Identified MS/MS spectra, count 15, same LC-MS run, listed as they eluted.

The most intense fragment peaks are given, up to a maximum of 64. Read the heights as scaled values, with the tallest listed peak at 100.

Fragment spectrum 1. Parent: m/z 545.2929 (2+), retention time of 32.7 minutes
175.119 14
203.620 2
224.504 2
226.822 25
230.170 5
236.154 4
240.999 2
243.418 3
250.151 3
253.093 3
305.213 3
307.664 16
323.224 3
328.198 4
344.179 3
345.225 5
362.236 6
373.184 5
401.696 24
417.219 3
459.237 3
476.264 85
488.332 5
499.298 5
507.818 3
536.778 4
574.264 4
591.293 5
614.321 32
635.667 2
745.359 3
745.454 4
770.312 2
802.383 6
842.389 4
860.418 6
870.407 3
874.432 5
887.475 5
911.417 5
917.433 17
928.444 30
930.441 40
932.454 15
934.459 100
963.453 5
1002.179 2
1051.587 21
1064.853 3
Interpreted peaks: {"y1": 175.119, "y3": 345.225, "y4": 476.264, "y5": 591.293, "b1": 362.236, "b2": 499.298, "b3": 614.321, "b4": 745.359, "b4^2": 373.184, "b5": 802.383, "b5^2": 401.696, "y3-17": 328.198, "y4-17": 459.237, "y5-17": 574.264, "prec-17^2": 536.778, "whole tag": 305.213}
Leading candidate: (+304.21)-GHDMGLR
Match confidence: 99%
Mods: a TMTpro tag on the N-terminus | Elemental formula: C39[13C]7H77N13[15N]2O13S | Calculated monoisotopic mass: 1088.5722 Da | Cleavages seen: 6 of 6

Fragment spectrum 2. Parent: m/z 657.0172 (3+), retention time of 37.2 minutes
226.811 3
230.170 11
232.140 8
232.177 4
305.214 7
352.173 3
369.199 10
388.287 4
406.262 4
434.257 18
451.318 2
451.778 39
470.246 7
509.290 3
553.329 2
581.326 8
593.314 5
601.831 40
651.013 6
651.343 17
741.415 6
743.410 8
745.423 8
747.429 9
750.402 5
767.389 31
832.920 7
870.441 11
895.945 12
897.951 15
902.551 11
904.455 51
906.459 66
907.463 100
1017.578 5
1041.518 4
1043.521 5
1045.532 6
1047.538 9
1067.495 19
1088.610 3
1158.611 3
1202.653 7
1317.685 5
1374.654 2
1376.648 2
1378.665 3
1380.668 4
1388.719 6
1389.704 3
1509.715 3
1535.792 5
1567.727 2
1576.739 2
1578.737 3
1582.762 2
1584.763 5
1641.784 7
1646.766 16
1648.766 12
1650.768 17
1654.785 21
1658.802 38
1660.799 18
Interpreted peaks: {"y2": 232.140, "y3": 369.199, "y4": 470.246, "y5": 902.551, "y5^2": 451.778, "y6": 1017.578, "y6^2": 509.290, "y7": 1088.610, "y8": 1202.653, "y8^2": 601.831, "y9": 1317.685, "y10": 1388.719, "y11": 1535.792, "b1": 434.257, "b2": 581.326, "b4": 767.389, "b7": 1067.495, "b8^2": 750.402, "y3-17": 352.173, "y8-17^2": 593.314, "a1": 406.262, "a2": 553.329, "prec-18^3": 651.013, "prec-17^3": 651.343, "whole tag": 305.214}
Leading candidate: (+304.21)-EFADNADK(+304.21)THGR
Match confidence: 99%
Mods: a TMTpro tag on the N-terminus and a TMTpro tag on K8 | Elemental formula: C72[13C]14H135N21[15N]4O27 | Calculated monoisotopic mass: 1968.0310 Da | Cleavages seen: 10 of 11

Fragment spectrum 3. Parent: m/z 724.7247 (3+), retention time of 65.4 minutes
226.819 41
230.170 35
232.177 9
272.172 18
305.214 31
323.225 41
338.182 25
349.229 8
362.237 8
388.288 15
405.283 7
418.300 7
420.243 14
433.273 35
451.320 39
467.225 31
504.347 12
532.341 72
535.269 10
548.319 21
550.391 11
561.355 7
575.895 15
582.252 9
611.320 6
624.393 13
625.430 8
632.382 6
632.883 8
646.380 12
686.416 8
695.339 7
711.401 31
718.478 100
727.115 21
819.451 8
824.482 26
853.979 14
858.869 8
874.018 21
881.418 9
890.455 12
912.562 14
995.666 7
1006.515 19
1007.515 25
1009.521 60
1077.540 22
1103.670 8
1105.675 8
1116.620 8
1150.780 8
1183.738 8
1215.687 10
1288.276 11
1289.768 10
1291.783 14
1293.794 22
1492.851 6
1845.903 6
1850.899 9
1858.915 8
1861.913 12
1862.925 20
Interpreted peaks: {"y2": 338.182, "y3": 467.225, "y4": 582.252, "y5": 695.339, "y6": 881.418, "y8": 1077.540, "y10^2": 819.451, "b1": 420.243, "b2": 535.269, "b4^2": 548.319, "b6^2": 646.380, "whole tag": 305.214}
Leading candidate: (+304.21)-DDK(+304.21)QPVWLDEYR
Match confidence: 90%
Mods: a TMTpro tag on the N-terminus and a TMTpro tag on K3 | Elemental formula: C86[13C]14H152N20[15N]4O29 | Calculated monoisotopic mass: 2171.1508 Da | Cleavages seen: 8 of 11

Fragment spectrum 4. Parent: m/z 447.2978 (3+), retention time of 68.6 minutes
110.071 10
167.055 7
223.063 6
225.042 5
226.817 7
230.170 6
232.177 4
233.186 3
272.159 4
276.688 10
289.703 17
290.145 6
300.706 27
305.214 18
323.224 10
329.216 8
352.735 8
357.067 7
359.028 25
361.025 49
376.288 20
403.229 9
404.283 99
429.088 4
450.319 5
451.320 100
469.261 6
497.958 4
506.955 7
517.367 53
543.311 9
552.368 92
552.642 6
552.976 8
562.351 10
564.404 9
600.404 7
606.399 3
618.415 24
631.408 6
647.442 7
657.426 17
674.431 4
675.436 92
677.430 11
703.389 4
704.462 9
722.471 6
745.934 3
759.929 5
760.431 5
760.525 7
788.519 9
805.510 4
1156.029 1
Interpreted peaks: {"y1": 451.320, "y2": 552.368, "y2^2": 276.688, "y4": 722.471, "b1": 404.283, "b2": 517.367, "b3": 618.415, "b4": 675.436, "b5": 788.519, "y3-18": 647.442, "y4-18": 704.462, "y4-18^2": 352.735, "y5-18": 805.510, "b3-18": 600.404, "b4-18": 657.426, "a1": 376.288, "a5": 760.525, "int(LTG)": 272.159, "whole tag": 305.214}
Leading candidate: (+304.21)-VLTGLTK(+304.21)
Match confidence: 99%
Mods: a TMTpro tag on the N-terminus and a TMTpro tag on K7 | Elemental formula: C49[13C]14H112N10[15N]4O16 | Calculated monoisotopic mass: 1338.8732 Da | Cleavages seen: 6 of 6

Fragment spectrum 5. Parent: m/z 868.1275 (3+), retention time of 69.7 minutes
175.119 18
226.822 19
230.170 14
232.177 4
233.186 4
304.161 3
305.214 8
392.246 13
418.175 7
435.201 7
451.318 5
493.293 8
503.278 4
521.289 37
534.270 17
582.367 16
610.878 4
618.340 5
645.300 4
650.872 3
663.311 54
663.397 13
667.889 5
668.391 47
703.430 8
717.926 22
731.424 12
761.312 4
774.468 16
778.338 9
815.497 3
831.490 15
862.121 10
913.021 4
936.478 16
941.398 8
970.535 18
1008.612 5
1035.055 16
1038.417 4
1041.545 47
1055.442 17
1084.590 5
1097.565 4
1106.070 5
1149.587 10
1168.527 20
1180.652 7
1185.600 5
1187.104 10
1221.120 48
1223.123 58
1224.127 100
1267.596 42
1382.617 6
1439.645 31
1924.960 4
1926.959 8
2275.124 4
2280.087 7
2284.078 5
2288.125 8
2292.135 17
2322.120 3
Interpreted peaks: {"y1": 175.119, "y2": 304.161, "y3": 435.201, "y4": 534.270, "y5": 663.311, "y6": 778.338, "y7": 941.398, "y8": 1055.442, "y9": 1168.527, "y10": 1267.596, "y11": 1382.617, "y12": 1439.645, "y13^2": 936.478, "y15^2": 1041.545, "y16^2": 1106.070, "b1": 392.246, "b2": 521.289, "b3": 618.340, "b4": 731.424, "b5^2": 582.367, "b6^2": 610.878, "b7^2": 668.391, "b8^2": 717.926, "b9^2": 774.468, "b10^2": 831.490, "b11^2": 913.021, "b12^2": 970.535, "b13^2": 1035.055, "b14^2": 1084.590, "y3-17": 418.175, "y5-18": 645.300, "y6-17": 761.312, "y8-17": 1038.417, "b2-18": 503.278, "a2": 493.293, "a4": 703.430, "prec-18^3": 862.121, "int(PIK(+304.21)GD)": 815.497, "whole tag": 305.214}
Leading candidate: (+304.21)-SEPIK(+304.21)GDVLNYDEVMER
Match confidence: 99%
Mods: a TMTpro tag on the N-terminus and a TMTpro tag on K5 | Elemental formula: C101[13C]14H186N24[15N]4O37S | Calculated monoisotopic mass: 2601.3605 Da | Cleavages seen: 16 of 16

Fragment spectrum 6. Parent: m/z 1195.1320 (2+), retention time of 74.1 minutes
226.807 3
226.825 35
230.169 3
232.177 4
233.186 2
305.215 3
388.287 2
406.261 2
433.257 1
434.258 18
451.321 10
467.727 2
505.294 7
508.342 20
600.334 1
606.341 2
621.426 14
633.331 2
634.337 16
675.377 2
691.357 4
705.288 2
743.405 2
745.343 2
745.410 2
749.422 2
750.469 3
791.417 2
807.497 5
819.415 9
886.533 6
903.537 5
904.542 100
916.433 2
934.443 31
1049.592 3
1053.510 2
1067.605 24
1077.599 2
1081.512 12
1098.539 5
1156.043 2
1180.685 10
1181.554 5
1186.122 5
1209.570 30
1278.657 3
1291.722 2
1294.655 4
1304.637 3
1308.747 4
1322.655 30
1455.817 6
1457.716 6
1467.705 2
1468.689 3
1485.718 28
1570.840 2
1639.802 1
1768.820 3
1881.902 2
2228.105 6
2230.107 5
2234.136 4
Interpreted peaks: {"y1": 451.321, "y2": 508.342, "y3": 621.426, "y4": 750.469, "y5": 807.497, "y6": 904.542, "y7": 1067.605, "y8": 1180.685, "y9": 1308.747, "y10": 1455.817, "y11": 1570.840, "b1": 434.258, "b2": 505.294, "b3": 634.337, "b4": 691.357, "b5": 819.415, "b6": 934.443, "b7": 1081.512, "b8": 1209.570, "b9": 1322.655, "b10": 1485.718, "b12": 1639.802, "b13": 1768.820, "y6-18": 886.533, "y7-18": 1049.592, "y9-17": 1291.722, "b6-18": 916.433, "b9-18": 1304.637, "b10-18": 1467.705, "b10-17": 1468.689, "a1": 406.261, "a3": 606.341, "a5": 791.417, "a7": 1053.510, "a9": 1294.655, "a10": 1457.716, "prec-18^2": 1186.122, "whole tag": 305.215}
Leading candidate: (+304.21)-EAEGQDFQLYPGELGK(+304.21)
Match confidence: 99%
Mods: a TMTpro tag on the N-terminus and a TMTpro tag on K16 | Elemental formula: C95[13C]14H167N21[15N]4O34 | Calculated monoisotopic mass: 2388.2458 Da | Cleavages seen: 15 of 15

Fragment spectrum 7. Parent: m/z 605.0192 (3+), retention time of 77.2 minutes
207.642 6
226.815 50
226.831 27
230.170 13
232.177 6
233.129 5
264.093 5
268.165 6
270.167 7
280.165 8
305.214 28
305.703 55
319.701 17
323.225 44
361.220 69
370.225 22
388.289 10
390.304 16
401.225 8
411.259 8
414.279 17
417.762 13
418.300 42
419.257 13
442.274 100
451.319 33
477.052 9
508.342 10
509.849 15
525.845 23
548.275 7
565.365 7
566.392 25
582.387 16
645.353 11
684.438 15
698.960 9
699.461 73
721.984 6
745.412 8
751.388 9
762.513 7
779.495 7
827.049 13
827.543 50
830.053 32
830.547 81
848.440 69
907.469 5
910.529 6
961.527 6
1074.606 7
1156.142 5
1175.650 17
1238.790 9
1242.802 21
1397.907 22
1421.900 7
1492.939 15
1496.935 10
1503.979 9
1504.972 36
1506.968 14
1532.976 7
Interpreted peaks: {"y5": 751.388, "y6": 848.440, "y7": 961.527, "y8": 1074.606, "y9": 1175.650, "b1": 442.274, "b2^2": 270.167, "b3^2": 319.701, "b4^2": 370.225, "b4-18^2": 361.220, "b5-18^2": 417.762, "a1": 414.279, "int(PVTL)": 411.259, "whole tag": 305.214}
Leading candidate: (+304.21)-HPVTLLPYQVWR
Match confidence: 99%
Mods: a TMTpro tag on the N-terminus | Elemental formula: C81[13C]7H134N20[15N]2O19 | Calculated monoisotopic mass: 1812.0371 Da | Cleavages seen: 7 of 11

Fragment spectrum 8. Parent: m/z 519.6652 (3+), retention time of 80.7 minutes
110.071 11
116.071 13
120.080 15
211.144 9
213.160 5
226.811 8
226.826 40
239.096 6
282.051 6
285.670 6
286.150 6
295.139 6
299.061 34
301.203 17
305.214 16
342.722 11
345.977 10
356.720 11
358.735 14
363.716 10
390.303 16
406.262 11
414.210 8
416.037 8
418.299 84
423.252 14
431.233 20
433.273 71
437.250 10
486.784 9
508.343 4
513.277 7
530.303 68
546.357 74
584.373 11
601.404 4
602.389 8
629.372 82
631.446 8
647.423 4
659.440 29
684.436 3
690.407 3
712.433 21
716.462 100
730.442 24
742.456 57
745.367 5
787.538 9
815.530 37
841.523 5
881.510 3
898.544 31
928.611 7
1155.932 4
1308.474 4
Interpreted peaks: {"y3": 431.233, "y4": 530.303, "y5": 629.372, "y6": 742.456, "y7": 841.523, "y8": 898.544, "b1": 433.273, "b2": 546.357, "b3": 659.440, "b4": 716.462, "b5": 815.530, "b6": 928.611, "y2-17": 286.150, "y3-17": 414.210, "y4-17": 513.277, "a3": 631.446, "a5": 787.538, "int(VL)": 213.160, "whole tag": 305.214}
Leading candidate: (+304.21)-QLLGVLVVQQR
Match confidence: 99%
Mods: a TMTpro tag on the N-terminus | Elemental formula: C64[13C]7H126N18[15N]2O18 | Calculated monoisotopic mass: 1555.9735 Da | Cleavages seen: 8 of 10

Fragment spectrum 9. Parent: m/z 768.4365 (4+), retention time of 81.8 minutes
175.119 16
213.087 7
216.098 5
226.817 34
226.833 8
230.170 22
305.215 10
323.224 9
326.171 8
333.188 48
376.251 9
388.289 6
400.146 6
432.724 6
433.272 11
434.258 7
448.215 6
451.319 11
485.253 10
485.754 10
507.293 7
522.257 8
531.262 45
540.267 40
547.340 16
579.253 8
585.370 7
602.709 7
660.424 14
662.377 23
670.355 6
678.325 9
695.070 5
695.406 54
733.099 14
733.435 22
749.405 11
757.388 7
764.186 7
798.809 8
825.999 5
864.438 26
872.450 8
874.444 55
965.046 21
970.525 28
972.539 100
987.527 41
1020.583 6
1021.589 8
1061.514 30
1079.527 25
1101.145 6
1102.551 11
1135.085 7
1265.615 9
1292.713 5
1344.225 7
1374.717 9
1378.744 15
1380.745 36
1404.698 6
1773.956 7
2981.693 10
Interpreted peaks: {"y1": 175.119, "y3": 333.188, "y4": 448.215, "y5": 579.253, "y6": 678.325, "y8": 874.444, "y9": 987.527, "y10": 1102.551, "y11": 1265.615, "b1": 376.251, "b2": 507.293, "b3": 670.355, "b4": 757.388, "b8^3": 602.709, "b10^3": 695.406, "b11^3": 733.099, "y4-17^2": 216.098, "y9-17^2": 485.754, "prec-17^4": 764.186, "int(DIP)": 326.171, "whole tag": 305.215, "b11^3+i": 733.435}
Leading candidate: (+304.21)-AMYSIAK(+304.21)K(+304.21)YDIPVVMDSAR
Match confidence: 99%
Mods: a TMTpro tag on the N-terminus, a TMTpro tag on K7 and a TMTpro tag on K8 | Elemental formula: C120[13C]21H231N27[15N]6O37S2 | Calculated monoisotopic mass: 3069.7177 Da | Cleavages seen: 13 of 18

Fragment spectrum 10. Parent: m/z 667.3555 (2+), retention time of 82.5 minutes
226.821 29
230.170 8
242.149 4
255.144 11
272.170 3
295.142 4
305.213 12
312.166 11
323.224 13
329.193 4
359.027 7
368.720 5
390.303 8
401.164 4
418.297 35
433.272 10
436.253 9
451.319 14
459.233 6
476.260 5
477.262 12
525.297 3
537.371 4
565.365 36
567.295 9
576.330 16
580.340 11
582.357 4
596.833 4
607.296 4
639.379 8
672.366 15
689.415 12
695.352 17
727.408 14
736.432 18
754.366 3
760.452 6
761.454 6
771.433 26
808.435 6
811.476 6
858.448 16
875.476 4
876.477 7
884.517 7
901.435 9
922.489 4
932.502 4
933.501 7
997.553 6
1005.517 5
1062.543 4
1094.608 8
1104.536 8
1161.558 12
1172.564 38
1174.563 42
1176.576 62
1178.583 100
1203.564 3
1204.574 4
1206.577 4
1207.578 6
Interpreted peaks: {"y2": 272.170, "y3": 329.193, "y4": 476.260, "y5": 607.296, "y6": 754.366, "y7": 901.435, "b1": 433.272, "b2": 580.340, "b3": 727.408, "b4": 858.448, "b5": 1005.517, "b6": 1062.543, "y2-17": 255.144, "y3-17": 312.166, "y4-17": 459.233, "whole tag": 305.213}
Leading candidate: (+304.21)-QFFMFGPR
Match confidence: 90%
Mods: a TMTpro tag on the N-terminus | Elemental formula: C58[13C]7H93N13[15N]2O13S | Calculated monoisotopic mass: 1332.6974 Da | Cleavages seen: 6 of 7

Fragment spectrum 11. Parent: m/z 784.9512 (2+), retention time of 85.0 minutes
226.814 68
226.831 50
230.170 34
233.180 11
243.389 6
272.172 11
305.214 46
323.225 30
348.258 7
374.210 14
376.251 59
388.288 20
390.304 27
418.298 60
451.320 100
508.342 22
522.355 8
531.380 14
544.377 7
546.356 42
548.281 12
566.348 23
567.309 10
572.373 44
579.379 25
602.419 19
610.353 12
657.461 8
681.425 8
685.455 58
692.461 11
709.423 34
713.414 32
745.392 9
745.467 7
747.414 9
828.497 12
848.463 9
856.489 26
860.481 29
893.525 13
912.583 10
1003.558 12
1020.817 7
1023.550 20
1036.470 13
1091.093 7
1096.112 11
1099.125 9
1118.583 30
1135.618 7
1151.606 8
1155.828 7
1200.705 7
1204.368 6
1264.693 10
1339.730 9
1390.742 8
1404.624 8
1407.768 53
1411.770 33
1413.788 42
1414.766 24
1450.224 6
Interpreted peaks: {"y1": 451.320, "y2": 566.348, "y3": 713.414, "y4": 860.481, "y5": 1023.550, "y6": 1151.606, "b1": 418.298, "b2": 546.356, "b3": 709.423, "b4": 856.489, "b5": 1003.558, "b6": 1118.583, "a1": 390.304, "a3": 681.425, "a4": 828.497, "whole tag": 305.214}
Leading candidate: (+304.21)-LQYFFDK(+304.21)
Match confidence: 99%
Mods: a TMTpro tag on the N-terminus and a TMTpro tag on K7 | Elemental formula: C64[13C]14H115N11[15N]4O18 | Calculated monoisotopic mass: 1567.8896 Da | Cleavages seen: 6 of 6

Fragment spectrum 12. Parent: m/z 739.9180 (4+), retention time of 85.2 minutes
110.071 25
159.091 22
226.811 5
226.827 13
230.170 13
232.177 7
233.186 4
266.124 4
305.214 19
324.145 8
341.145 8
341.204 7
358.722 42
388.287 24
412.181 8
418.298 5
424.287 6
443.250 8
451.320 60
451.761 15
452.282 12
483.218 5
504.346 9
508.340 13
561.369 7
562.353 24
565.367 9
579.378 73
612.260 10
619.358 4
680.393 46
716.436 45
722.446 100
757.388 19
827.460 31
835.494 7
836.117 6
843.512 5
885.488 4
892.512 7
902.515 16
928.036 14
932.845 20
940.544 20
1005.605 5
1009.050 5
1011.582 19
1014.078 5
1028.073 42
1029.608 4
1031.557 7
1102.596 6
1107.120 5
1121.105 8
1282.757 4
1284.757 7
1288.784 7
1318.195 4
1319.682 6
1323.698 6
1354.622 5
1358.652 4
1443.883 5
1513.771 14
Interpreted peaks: {"y1": 451.320, "y2": 579.378, "y3": 716.436, "y3^2": 358.722, "y4": 902.515, "y4^2": 451.761, "y5": 1031.557, "y6": 1102.596, "y10": 1513.771, "y10^2": 757.388, "y12^2": 1009.050, "b1": 452.282, "b2": 565.367, "b3": 680.393, "b4": 827.460, "b5": 940.544, "b6": 1011.582, "b7": 1443.883, "b7^2": 722.446, "b9^2": 835.494, "b10^2": 892.512, "b11^2": 928.036, "b13^2": 1028.073, "b14^2": 1121.105, "b16^3": 836.117, "y2-18": 561.369, "y2-17": 562.353, "y4-17": 885.488, "y4-17^2": 443.250, "a1": 424.287, "int(HQ)": 266.124, "int(WH)": 324.145, "int(PEN)": 341.145, "int(PENA)": 412.181, "int(PENAA)": 483.218, "int(AK(+304.21))": 504.346, "int(PENAAE)": 612.260, "H immonium": 110.071, "W immonium": 159.091, "whole tag": 305.214}
Leading candidate: (+304.21)-FLDFLAK(+304.21)PENAAEWHQK(+304.21)
Match confidence: 99%
Mods: a TMTpro tag on the N-terminus, a TMTpro tag on K7 and a TMTpro tag on K17 | Elemental formula: C120[13C]21H213N27[15N]6O35 | Calculated monoisotopic mass: 2955.6428 Da | Cleavages seen: 15 of 16

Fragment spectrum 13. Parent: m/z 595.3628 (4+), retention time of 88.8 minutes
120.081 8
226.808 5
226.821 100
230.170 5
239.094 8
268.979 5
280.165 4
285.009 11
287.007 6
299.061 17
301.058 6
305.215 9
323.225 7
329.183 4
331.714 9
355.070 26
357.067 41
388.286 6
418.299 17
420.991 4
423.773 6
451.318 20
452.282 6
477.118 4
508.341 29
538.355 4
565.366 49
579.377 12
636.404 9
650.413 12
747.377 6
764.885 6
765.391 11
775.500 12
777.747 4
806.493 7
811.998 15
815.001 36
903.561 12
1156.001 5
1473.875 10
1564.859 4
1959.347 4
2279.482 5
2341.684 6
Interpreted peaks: {"y1": 451.318, "y2": 508.341, "y3": 579.377, "y4": 650.413, "b1": 418.299, "b2": 565.366, "b4": 775.500, "b6": 903.561, "int(AGVT)": 329.183, "F immonium": 120.081, "whole tag": 305.215}
Leading candidate: (+304.21)-IFPLAGVTTNPSIIAAGK(+304.21)
Match confidence: 90%
Mods: a TMTpro tag on the N-terminus and a TMTpro tag on K18 | Elemental formula: C98[13C]14H186N22[15N]4O29 | Calculated monoisotopic mass: 2377.4230 Da | Cleavages seen: 8 of 17

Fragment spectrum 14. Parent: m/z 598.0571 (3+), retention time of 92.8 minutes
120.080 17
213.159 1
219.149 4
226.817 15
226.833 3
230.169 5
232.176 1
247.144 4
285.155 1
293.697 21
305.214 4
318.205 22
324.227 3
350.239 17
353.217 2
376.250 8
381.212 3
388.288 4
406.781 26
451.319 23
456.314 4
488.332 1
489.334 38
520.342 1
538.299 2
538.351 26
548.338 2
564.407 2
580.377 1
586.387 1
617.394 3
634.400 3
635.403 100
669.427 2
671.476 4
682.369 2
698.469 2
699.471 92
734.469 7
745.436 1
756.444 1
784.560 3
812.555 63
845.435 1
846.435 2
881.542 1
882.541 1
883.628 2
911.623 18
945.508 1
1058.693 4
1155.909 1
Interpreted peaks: {"y1": 451.319, "y2": 538.351, "y3": 635.403, "y3^2": 318.205, "y4": 734.469, "y5": 881.542, "b1": 376.250, "b2": 489.334, "b3": 586.387, "b4": 699.471, "b5": 812.555, "b6": 911.623, "b7": 1058.693, "y2-18": 520.342, "y3-18": 617.394, "a4": 671.476, "a5": 784.560, "a6": 883.628, "int(LV)": 213.159, "int(VF-28)": 219.149, "int(VF)": 247.144, "int(LPL)": 324.227, "F immonium": 120.080, "whole tag": 305.214, "y5+i": 882.541}
Leading candidate: (+304.21)-ALPLLVFVPSK(+304.21)
Match confidence: 99%
Mods: a TMTpro tag on the N-terminus and a TMTpro tag on K11 | Elemental formula: C75[13C]14H148N14[15N]4O19 | Calculated monoisotopic mass: 1791.1519 Da | Cleavages seen: 10 of 10

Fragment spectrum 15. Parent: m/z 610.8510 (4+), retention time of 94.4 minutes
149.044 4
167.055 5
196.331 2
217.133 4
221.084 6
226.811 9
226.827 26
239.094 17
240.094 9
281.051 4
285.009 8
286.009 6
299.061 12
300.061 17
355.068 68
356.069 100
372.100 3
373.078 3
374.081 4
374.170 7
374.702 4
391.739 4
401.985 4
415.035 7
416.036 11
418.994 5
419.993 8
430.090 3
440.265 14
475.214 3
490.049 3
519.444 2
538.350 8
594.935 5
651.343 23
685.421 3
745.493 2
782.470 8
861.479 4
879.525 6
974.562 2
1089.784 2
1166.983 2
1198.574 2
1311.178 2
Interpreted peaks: {"y2": 538.350, "y3": 685.421, "y4": 782.470, "y4^2": 391.739, "y5": 879.525, "y5^2": 440.265, "b3": 651.343, "b5": 861.479, "b6": 974.562}
Leading candidate: (+304.21)-MTNPLLTPFELPPFSK(+304.21)
Match confidence: 90%
Mods: a TMTpro tag on the N-terminus and a TMTpro tag on K16 | Elemental formula: C103[13C]14H184N20[15N]4O29S | Calculated monoisotopic mass: 2439.3733 Da | Cleavages seen: 7 of 15

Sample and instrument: The peptides come from proteins digested with trypsin. Measurements were performed with Orbitrap Fusion Lumos as the instrument.